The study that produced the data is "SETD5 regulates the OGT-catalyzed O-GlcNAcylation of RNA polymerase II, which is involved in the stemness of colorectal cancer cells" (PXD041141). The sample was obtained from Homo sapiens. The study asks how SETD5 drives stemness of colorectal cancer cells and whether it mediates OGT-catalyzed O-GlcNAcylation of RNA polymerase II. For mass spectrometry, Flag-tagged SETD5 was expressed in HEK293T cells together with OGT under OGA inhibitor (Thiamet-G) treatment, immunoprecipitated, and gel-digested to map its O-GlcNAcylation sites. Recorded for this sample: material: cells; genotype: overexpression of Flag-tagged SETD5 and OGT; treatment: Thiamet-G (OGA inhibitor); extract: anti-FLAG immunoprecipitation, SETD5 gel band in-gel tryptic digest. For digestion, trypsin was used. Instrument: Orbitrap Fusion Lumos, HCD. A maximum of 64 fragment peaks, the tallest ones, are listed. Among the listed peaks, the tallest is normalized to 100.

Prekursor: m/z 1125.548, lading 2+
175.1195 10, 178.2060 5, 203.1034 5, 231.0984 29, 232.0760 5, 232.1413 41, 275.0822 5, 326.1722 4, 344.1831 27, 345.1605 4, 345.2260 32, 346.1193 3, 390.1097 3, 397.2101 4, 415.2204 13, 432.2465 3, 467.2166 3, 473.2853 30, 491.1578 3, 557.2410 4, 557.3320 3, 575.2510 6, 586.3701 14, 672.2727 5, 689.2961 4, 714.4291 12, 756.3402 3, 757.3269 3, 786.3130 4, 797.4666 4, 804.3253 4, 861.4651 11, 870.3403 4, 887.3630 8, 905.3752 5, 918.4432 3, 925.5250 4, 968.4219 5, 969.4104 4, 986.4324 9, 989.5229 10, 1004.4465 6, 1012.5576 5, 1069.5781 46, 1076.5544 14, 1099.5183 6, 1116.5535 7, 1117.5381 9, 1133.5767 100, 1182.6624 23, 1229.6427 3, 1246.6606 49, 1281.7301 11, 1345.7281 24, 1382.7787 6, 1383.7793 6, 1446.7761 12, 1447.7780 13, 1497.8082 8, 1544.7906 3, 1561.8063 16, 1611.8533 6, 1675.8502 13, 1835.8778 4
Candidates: {"TELAC(cam)NN(deam)TVIGSQM(ox)QLQLGR": "very high"}
Modifications: carbamidomethylation on C5, deamidation on N7 and oxidation on M14
Calculated monoisotopic mass: 2249.0780 Da
Bonds covered: 18 of 19
Neutral mass: 2249.081 Da
Residues the ladder does not order: T1-E2
Assigned peaks:
ion	m/z
y10	1133.5767
y11	1246.6606
y10-CH4SO	1069.5781
y2	232.1413
y3	345.2260
y4	473.2853
b2	231.0984
b3	344.1831
y12	1345.7281
y11-CH4SO	1182.6624
y14	1561.8063
y9	1076.5544
y5	586.3701
b4	415.2204
y13 iso1	1447.7780
y15	1675.8502
y13	1446.7761
y6	714.4291
y12-CH4SO	1281.7301
y7	861.4651
y1	175.1195
y8	989.5229
b9-H2O	986.4324
y14-CH4SO	1497.8082
b8-H2O	887.3630
p-H2O++	1116.5535
b5	575.2510
y13-CH4SO iso1	1383.7793
b10-H2O	1099.5183
y15-CH4SO	1611.8533
b9	1004.4465
y13-CH4SO	1382.7787
int. C(cam)N	275.0822
b8	905.3752
a2	203.1034
y9-CH4SO	1012.5576
int. AC(cam)	232.0760
b6-NH3	672.2727
y16	1835.8778
y7-CH4SO	797.4666
b7	804.3253
b7-H2O	786.3130
int. LAC(cam)	345.1605
b3-H2O	326.1722
y8-CH4SO	925.5250
b6	689.2961
b4-H2O	397.2101
b5-H2O	557.2410
int. C(cam)NN(deam)	390.1097
y11-NH3	1229.6427
int. C(cam)NN(deam)T	491.1578
y14-NH3	1544.7906
y16++	918.4432
int. AC(cam)N	346.1193